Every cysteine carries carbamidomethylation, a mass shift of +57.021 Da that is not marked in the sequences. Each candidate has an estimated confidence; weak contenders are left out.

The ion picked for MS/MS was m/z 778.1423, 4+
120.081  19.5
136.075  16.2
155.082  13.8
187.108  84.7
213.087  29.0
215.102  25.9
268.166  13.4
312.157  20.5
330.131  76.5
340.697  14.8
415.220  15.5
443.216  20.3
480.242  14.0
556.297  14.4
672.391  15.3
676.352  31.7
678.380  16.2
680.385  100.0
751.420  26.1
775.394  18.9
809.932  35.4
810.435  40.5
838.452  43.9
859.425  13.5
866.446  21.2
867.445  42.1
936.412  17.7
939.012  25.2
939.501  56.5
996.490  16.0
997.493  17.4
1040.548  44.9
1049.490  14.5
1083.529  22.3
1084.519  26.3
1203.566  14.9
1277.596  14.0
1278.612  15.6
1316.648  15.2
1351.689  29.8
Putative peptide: DVDILLDGEHDPTAPGLPDVTTSAPAVHTR, probability 90%
Mods: none
Matched intensity: 66%
Bonds covered: 11 of 29
Protein: Peptide synthetase MbtF (Peptide synthase) (mbtF, O05819)
Protein positions: 447-476
Organism: Mycobacterium tuberculosis
Residues the ladder does not order: D1-V2, L6-A14, P15-L17, P18-V20, P25-R30
Peak assignments:
- y6, 680.385
- y6 2+, 340.697
- y7 +A, 751.420
- y8 +S, 838.452
- y9 +T, 939.501
- y10 +T, 1040.548
- y13 +PDV, 1351.689
- y13 2+, 676.352
- y16 2+ +PGL, 809.932
- b2 +DV, 215.102
- b3 +D, 330.131
- b4 +I, 443.216
- b5 +L, 556.297
- a2, 187.108
- a4, 415.220
- internal PG, 155.082
- internal DP, 213.087
- internal PGL, 268.166
- internal PDV, 312.157
- y16 2+ M+1, 810.435

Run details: Sample species: Mycobacterium tuberculosis H37Rv. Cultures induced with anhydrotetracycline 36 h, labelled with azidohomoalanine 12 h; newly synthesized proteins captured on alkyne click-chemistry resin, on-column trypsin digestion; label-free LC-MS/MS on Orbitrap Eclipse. The enzyme used for digestion was trypsin. Acquisition instrument: Orbitrap Eclipse.